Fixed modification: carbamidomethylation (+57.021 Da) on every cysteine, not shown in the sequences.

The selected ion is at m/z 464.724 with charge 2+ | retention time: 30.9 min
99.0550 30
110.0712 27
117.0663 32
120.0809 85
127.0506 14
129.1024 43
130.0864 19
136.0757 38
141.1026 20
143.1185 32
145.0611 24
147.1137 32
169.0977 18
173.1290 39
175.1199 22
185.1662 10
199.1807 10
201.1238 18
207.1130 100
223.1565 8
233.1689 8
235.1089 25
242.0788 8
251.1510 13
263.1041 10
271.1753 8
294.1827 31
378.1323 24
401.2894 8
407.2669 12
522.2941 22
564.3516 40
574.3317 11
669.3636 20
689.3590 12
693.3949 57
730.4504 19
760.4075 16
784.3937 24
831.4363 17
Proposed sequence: GSDFDIFK, probability 99%
Elemental formula: C43H61N9O14 | Monoisotopic mass: 927.4338 Da | Explained intensity: 39% | Bonds covered: 6 of 7 | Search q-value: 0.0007
Labelled peaks: a2 = 117.07, imm. F = 120.08, b2-H2O = 127.05, y1-H2O = 129.10, y1-NH3 = 130.09, b2 = 145.06, y1 = 147.11, b3-H2O = 242.08, y2 = 294.18, DFD internal = 378.13, y3 = 407.27, y4 = 522.29, y5 = 669.36, y6 = 784.39

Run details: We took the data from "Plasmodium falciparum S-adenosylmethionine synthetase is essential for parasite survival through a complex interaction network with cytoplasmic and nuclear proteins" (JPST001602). Experimental condition: organism: Plasmodium falciparum; strain: NF54; extract: streptavidin pull-down of biotinylated proteins; method: nanoLC-MS/MS Orbitrap Exploris 480 DDA positive mode. The peptides result from digestion with trypsin. MS2 fragmentation method: HCD.